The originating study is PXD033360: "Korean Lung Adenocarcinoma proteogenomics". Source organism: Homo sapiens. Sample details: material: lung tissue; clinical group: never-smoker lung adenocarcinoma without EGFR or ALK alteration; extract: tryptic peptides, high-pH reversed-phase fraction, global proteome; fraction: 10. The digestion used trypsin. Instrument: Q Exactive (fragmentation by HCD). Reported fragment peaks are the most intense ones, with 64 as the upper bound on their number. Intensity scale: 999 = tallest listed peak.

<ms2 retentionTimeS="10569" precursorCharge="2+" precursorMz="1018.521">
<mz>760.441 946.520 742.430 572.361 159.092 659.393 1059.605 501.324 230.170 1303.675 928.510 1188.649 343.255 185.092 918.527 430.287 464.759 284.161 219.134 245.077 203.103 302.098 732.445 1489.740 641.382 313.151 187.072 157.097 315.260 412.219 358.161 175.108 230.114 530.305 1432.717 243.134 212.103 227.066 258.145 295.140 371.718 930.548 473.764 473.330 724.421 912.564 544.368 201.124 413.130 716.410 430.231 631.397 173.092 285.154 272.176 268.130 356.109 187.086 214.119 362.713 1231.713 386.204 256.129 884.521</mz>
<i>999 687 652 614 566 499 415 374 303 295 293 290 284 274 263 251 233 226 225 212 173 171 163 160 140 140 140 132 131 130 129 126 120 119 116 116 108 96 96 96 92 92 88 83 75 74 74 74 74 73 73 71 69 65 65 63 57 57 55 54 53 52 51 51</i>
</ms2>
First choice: [+229.1629]-LSAASTWLEDEGVGATTV
Match confidence: 0.99
Mods: a TMT 6/10/11-plex tag on the N-terminus
Chemical formula: C86[13C]4H143N20[15N]O32
Monoisotopic mass: 2035.0313 Da
Matched intensity: 83%
Bond coverage: 13 of 17
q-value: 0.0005
Source protein: Hypoxia up-regulated protein 1 (HYOU1, Q9Y4L1)
Organism: Homo sapiens
Annotation: {"157.097": "internal GV", "159.092": "imm(W)", "173.092": "internal AT", "175.108": "internal TT-CO", "185.092": "internal TT-H2O", "187.072": "internal EG", "201.124": "y2-H2O", "203.103": "internal TT", "212.103": "internal SAA-H2O", "214.119": "internal GVG", "219.134": "y2", "227.066": "internal ED-H2O", "230.114": "internal SAA", "230.170": "intact tag", "243.134": "internal LE", "245.077": "internal ED", "285.154": "internal GVGA", "302.098": "internal DEG", "315.260": "a1", "343.255": "b1", "358.161": "internal LED", "430.231": "y5-H2O", "430.287": "b2", "473.330": "a3", "501.324": "b3", "544.368": "a4", "572.361": "b4", "631.397": "a5", "641.382": "b5-H2O", "659.393": "b5", "732.445": "a6", "742.430": "b6-H2O", "760.441": "b6", "918.527": "a7", "928.510": "b7-H2O", "946.520": "b7", "1059.605": "b8", "1188.649": "b9", "1303.675": "b10", "1432.717": "b11", "1489.740": "b12"}